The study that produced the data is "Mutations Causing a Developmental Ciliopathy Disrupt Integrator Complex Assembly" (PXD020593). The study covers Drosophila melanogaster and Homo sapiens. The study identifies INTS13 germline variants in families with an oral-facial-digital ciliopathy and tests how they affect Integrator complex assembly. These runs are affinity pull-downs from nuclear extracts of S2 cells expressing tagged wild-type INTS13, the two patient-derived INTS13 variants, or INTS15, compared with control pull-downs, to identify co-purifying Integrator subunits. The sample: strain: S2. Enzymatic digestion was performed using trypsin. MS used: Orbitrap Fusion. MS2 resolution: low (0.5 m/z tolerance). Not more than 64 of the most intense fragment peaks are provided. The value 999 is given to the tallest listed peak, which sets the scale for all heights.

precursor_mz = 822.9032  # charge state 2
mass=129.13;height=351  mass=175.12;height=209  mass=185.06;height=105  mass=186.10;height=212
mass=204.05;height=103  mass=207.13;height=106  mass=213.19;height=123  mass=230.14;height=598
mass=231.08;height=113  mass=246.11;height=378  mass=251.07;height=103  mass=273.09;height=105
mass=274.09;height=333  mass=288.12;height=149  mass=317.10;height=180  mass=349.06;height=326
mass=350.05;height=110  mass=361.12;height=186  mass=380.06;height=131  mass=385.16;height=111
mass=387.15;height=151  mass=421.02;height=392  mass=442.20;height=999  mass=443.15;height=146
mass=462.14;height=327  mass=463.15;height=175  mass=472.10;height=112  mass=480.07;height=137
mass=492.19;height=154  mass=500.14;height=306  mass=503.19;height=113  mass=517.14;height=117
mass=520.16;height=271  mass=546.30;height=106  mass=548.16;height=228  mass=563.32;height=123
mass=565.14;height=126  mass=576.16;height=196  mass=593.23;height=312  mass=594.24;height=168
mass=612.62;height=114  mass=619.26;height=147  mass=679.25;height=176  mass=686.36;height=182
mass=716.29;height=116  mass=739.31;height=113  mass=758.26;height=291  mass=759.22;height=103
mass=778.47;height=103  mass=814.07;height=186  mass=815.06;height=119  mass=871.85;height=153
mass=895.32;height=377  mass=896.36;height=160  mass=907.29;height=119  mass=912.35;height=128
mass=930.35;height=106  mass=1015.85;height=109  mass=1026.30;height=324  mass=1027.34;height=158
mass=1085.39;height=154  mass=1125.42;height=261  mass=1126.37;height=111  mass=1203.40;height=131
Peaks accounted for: y1 175.12 | y4 442.20 | y7 758.26 | y8 895.32 | y9 1026.30 | y10 1125.42 | y10²⁺ 563.32 | y12²⁺ 686.36 | b2 274.09 | b3 421.02 | b4 520.16 | b5 619.26 | b10 1203.40 | a4 492.19 | y2 or a2 246.11 | precursor-H2O²⁺ 814.07 | y4 M+1 443.15 | y7 M+1 759.22 | y8 M+1 896.36 | y9 M+1 1027.34 | y10 M+1 1126.37
Interpretation: C(cam)IFVVMHSNDPVAR
P(correct): 0.99
Mods: carbamidomethylation on C1 | Formula: C71H113N21O20S2 | Calculated monoisotopic mass: 1643.7912 Da | Protein match: Integrator complex subunit 7 (defl, Q9VT41) | Protein positions: 108-121 | Taxon: Drosophila melanogaster | Order taken from the database: C1-I2, S8-D10, P11-A13